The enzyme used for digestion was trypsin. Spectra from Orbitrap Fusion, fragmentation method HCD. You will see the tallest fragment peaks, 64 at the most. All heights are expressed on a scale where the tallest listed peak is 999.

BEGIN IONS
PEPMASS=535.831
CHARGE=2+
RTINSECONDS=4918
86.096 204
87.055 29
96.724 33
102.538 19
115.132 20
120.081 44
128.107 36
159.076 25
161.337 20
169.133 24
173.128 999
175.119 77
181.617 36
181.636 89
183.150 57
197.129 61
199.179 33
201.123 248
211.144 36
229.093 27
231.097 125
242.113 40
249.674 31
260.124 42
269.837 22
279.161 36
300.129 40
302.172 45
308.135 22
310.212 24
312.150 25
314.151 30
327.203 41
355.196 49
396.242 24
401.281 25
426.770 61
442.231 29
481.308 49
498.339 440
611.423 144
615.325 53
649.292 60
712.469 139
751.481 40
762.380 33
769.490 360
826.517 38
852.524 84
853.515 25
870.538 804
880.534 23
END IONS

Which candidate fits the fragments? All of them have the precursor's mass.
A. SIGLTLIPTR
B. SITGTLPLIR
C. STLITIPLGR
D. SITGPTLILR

Answer: B, SITGTLPLIR.

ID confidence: 99%
Fragment matches: [(86.096, "L/I immonium"), (159.076, "internal TG"), (173.128, "a2+"), (175.119, "y1+"), (183.150, "internal LP-CO"), (201.123, "b2+"), (211.144, "internal LP"), (242.113, "internal TGT-H2O"), (260.124, "internal TGT"), (302.172, "b3+"), (401.281, "y3+"), (426.770, "y8-H2O++"), (442.231, "b5-H2O+"), (481.308, "y4-NH3+"), (498.339, "y4+"), (611.423, "y5+"), (712.469, "y6+"), (751.481, "y7-H2O+"), (769.490, "y7+"), (852.524, "y8-H2O+"), (853.515, "y8-NH3+"), (870.538, "y8+")]